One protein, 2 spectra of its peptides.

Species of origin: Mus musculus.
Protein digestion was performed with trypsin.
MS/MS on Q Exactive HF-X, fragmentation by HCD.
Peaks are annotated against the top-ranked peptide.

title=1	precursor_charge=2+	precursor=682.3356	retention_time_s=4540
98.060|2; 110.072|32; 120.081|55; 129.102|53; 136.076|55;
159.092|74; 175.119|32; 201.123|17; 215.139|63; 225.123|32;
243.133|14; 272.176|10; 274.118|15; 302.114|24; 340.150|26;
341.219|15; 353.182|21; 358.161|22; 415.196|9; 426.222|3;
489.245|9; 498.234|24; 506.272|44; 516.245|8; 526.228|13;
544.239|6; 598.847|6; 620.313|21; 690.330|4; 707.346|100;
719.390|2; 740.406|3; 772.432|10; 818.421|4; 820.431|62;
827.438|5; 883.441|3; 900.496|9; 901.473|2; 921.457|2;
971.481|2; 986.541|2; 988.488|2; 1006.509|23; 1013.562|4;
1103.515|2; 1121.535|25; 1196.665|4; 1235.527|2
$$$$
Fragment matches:
- y1, 175.119
- y4, 506.272
- y5, 620.313
- y6, 707.346
- y7, 820.431
- y8, 1006.509
- y9, 1121.535
- b2, 243.133
- b3, 358.161
- b4, 544.239
- y4-17, 489.245
- b2-18, 225.123
- b3-18, 340.150
- b4-18, 526.228
- a2, 215.139
- a4, 516.245
- internal-LS, 201.123
- internal-DW-28, 274.118
- internal-DW, 302.114
- internal-LDW, 415.196
- imm(F), 120.081
- imm(W), 159.092
Potential peptides:
* ELDWLSNPSFR [secure]

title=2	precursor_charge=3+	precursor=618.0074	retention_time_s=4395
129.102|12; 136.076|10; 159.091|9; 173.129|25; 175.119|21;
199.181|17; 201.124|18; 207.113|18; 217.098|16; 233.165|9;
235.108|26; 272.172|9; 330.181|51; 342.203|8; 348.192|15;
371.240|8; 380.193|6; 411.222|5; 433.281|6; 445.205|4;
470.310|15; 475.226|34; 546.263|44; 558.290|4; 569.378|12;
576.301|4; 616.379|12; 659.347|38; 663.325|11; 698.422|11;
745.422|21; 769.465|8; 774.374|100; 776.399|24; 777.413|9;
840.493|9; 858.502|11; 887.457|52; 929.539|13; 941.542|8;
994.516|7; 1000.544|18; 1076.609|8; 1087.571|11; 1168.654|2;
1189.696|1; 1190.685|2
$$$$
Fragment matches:
- y1, 175.119
- y5, 616.379
- y6, 745.422
- y7, 858.502
- y8, 929.539
- y9, 1076.609
- y10, 1189.696
- b3, 380.193
- b5, 663.325
- b8, 994.516
- y7-18, 840.493
- imm(W), 159.091
Potential peptides:
* HLEPWLFAIEAEKLR [secure]
Further peaks fit a co-eluting peptide: FSLIDLAGNER [z=2] - b2 235.108, b3 348.192, y4 475.226, y5 546.263, b5 576.301, y6 659.347, y7 774.374, y8 887.457, y9 1000.544, y10 1087.571

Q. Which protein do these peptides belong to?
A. Nuclear exosome regulator NRDE2 (Nrde2, Q80XC6).

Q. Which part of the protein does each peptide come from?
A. ELDWLSNPSFR (22-32), HLEPWLFAIEAEKLR (1038-1052).

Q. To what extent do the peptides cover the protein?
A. 2% of the sequence (26 out of 1172 residues).